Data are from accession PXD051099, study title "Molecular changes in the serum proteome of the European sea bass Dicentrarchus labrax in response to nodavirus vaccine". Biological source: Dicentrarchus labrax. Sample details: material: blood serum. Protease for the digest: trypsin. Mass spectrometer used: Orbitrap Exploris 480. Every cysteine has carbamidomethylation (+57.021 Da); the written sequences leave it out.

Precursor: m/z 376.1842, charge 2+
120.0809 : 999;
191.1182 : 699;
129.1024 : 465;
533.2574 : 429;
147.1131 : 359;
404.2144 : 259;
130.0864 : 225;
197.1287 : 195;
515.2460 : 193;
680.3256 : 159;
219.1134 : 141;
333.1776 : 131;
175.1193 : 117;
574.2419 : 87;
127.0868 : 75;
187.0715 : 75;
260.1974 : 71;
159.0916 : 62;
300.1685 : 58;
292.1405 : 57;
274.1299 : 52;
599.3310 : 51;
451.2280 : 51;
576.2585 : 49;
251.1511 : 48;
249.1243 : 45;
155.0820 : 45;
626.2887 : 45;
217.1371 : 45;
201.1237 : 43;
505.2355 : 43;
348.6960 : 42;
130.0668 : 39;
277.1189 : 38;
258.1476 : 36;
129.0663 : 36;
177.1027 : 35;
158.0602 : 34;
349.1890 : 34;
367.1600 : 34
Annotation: 120.0809 is imm F, 191.1182 is a2, 129.1024 is y1-H2O, 533.2574 is y5, 147.1131 is y1, 404.2144 is y4, 130.0864 is y1-NH3, 515.2460 is y5-H2O, 680.3256 is y6, 219.1134 is b2, 333.1776 is y3, 187.0715 is GE internal, 249.1243 is FE-CO internal, 277.1189 is FE internal, 258.1476 is y2-H2O, 129.0663 is AG internal
Leading candidate: AFEAGEK - firm, 99%
PTMs: none
Chemical formula: C33H50N8O12
Calculated monoisotopic mass: 750.3548 Da
Share of listed intensity explained: 75%
Protein match: Integrin beta (LOC127368572, A0A8P4KS23)
Residues: 669-675
Organism: Dicentrarchus labrax
Order not fixed by the main ion series: G5-E6